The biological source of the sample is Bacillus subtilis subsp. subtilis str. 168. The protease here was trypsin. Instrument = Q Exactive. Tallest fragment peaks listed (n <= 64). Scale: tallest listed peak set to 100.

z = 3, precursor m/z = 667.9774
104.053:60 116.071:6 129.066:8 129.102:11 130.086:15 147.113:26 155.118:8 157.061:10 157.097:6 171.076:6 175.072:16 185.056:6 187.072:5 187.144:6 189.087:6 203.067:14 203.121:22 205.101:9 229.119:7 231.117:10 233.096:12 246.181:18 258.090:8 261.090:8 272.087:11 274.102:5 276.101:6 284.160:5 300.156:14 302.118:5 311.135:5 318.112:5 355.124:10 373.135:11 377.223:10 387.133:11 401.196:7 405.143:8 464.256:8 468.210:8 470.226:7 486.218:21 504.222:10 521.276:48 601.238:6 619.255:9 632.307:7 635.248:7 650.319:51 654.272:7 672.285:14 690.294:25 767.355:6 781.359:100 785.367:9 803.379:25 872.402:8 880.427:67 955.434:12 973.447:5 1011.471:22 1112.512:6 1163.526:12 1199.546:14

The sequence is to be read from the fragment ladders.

With m/z 667.9774 and charge 3+, the precursor has a neutral mass of 2000.910 Da.

y ions in order from the C-terminus, measured from water plus a proton (19.018):
y1 147.113: +128.095 = K
y2 246.181: +99.068 = V
y3 377.223: +131.042 = M
y4 464.256: +87.033 = S
y5 521.276: +57.020 = G
y6 650.319: +129.043 = E
y7 781.359: +131.040 = M
y8 880.427: +99.068 = V
y9 1011.471: +131.044 = M
y10 1112.512: +101.041 = T
y11 1199.546: +87.034 = S
MH+ - last y ion: 802.37 = an unresolved gap

Stepping through the b ions from the N-terminus, beginning from a proton (1.007):
b2 203.067: +202.060 = a gap, perhaps A + M, or C + V, or D + S
b 619.255: +416.188 = an unresolved gap
b 690.294: +71.039 = A
b 803.379: +113.085 = L/I

Sequence with mass gaps: <gap 202.060><gap 416.188>ALSTMVMEGSMVK. L is written for L/I.

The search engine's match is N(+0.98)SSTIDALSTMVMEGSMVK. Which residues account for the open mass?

202.060 Da is N(+0.98)S, whose residues add up to 202.059.
416.188 Da is STID, whose residues add up to 416.191.
Total: 2000.910 Da calculated, 2000.910 Da from the precursor.

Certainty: 0.99
Peak identities:
104.05 → Imm-M
129.10 → y1-H2O
130.09 → y1-NH3
147.11 → y1
171.08 → internal ST-H2O
175.07 → a2
185.06 → b2-H2O
187.07 → internal DA
189.09 → internal ST
203.07 → b2
203.12 → internal MV-CO
205.10 → internal TM-CO
229.12 → internal ID
231.12 → internal MV
233.10 → internal TM
246.18 → y2
258.09 → internal GSM-H2O
261.09 → internal ME
272.09 → b3-H2O
274.10 → internal EGS
276.10 → internal GSM
300.16 → internal IDA
318.11 → internal MEG
373.14 → b4-H2O
377.22 → y3
405.14 → internal MEGS
464.26 → y4
486.22 → b5-H2O
521.28 → y5
619.26 → b6
632.31 → y6-H2O
650.32 → y6
672.29 → b7-H2O
690.29 → b7
781.36 → y7
785.37 → b8-H2O
803.38 → b8
872.40 → b9-H2O
880.43 → y8
973.45 → b10-H2O
1011.47 → y9
1112.51 → y10
1199.55 → y11